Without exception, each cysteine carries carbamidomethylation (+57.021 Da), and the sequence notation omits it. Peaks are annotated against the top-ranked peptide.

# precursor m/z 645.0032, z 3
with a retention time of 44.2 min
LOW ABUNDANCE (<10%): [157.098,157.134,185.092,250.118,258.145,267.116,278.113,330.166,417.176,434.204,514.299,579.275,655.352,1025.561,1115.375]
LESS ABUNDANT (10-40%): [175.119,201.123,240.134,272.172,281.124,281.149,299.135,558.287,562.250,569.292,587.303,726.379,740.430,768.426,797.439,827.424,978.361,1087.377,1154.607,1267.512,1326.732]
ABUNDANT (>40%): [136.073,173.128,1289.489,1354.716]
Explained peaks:
ion	m/z
y2	281.149
y5	579.275
b2	201.123
b3	330.166
b5	587.303
b7	797.439
b13	1354.716
y5-NH3	562.250
b5-H2O	569.292
a2	173.128
a13	1326.732
internal PS-CO	157.098
internal PS	185.092
internal EK-H2O	240.134
internal NY-CO	250.118
internal EK	258.145
internal NY	278.113
internal PSN-H2O	281.124
internal PSN	299.135
Imm-Y	136.073
Suggested sequence: SLEKEPLKDGSGIPSNYV
Probability: 0.90
Mods: none
Calculated mass: 1931.9840 Da
Explained intensity: 56%
Species: Schistosoma mansoni
Stretches of unproven order: S1-L2, K4-E5, P6-L7, K8-I13, P14-N16, Y17-V18

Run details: Source species: Schistosoma mansoni. Enzymatic digestion was performed using trypsin.